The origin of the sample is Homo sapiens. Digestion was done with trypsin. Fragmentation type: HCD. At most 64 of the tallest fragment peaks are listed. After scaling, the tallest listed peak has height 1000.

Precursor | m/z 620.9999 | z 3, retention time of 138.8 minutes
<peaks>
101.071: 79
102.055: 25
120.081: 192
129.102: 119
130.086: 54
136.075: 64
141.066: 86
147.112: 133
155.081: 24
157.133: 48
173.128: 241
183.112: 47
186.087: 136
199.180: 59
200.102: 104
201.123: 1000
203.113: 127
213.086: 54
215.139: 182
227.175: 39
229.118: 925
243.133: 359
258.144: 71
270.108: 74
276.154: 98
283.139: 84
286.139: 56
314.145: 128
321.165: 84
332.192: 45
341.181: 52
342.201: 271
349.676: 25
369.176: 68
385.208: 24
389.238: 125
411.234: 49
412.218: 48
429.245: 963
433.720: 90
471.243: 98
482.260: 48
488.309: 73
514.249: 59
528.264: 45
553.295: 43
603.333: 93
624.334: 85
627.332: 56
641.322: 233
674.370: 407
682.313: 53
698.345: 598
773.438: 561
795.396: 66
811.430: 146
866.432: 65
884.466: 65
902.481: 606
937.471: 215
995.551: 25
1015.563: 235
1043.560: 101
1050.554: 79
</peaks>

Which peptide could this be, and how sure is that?
GGAQPDGVLAALLGPDPGQK, firm

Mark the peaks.
429.25: y(4), 902.48: y(19)^2, 698.35: y(7), 641.32: y(6), 937.47: b(11), 811.43: y(8), 186.09: b(3), 147.11: y(1), 314.15: b(4), 129.10: y(1)-H2O, 321.17: y(6)^2, 283.14: internal PGQ, 1050.55: b(12), 101.07: Imm-Q, 270.11: internal PDG, 258.14: y(2)-NH3, 369.18: internal PDGV, 795.40: b(9), 866.43: b(10), 130.09: y(1)-NH3, 682.31: b(8), 411.23: y(4)-H2O, 482.26: internal PDGVL, 412.22: y(4)-NH3, 332.19: y(3), 553.30: internal PDGVLA, 349.68: y(7)^2, 995.55: y(10), 385.21: internal DGVL

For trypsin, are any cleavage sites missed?
There are none.

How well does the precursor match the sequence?
Calc. m/z 620.9987, error +2.0 ppm.

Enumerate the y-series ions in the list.
y1, y3, y4, y6, y7, y8, y10 and y19.